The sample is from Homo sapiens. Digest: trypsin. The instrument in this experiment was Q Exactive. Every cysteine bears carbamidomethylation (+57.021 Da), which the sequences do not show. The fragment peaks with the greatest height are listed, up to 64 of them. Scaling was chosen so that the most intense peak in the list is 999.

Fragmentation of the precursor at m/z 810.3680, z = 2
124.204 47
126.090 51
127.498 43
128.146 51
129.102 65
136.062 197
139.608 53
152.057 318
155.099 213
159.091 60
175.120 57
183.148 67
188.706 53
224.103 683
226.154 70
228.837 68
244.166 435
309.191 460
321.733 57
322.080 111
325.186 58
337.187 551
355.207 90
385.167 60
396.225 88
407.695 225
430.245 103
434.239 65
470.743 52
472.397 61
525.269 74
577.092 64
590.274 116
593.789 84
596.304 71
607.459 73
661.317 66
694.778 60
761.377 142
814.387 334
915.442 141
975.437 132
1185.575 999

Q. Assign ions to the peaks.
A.
- 244.166: y2 +PK
- 430.245: y3 +W
- 590.274: y4 +C
- 661.317: y5 +A
- 975.437: y8 +NAE
- 1185.575: y10 +PL
- 322.080: b3 +PGS[Phospho]
- 129.102: y1-H2O
- 226.154: y2-H2O
- 224.103: b3-H3PO4
- 337.187: b4-H3PO4
- 434.239: b5-H3PO4
- 761.377: prec-H3PO4²⁺
- 325.186: internal-PLN
- 396.225: internal-PLNA
- 525.269: internal-PLNAE
- 596.304: internal-PLNAEA
- 159.091: immonium W

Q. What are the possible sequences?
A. PGS[Phospho]LPLNAEACWPK (99%)

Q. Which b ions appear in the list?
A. b3.

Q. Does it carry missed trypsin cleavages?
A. No site was missed.

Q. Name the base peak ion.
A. The peak at m/z 1185.575 comes from y10, that is, the last 10 residues (PLNAEACWPK), charge 1+.

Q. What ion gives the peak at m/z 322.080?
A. The m/z 322.080 peak is b3, meaning the first 3 residues (PGS), charge 1+.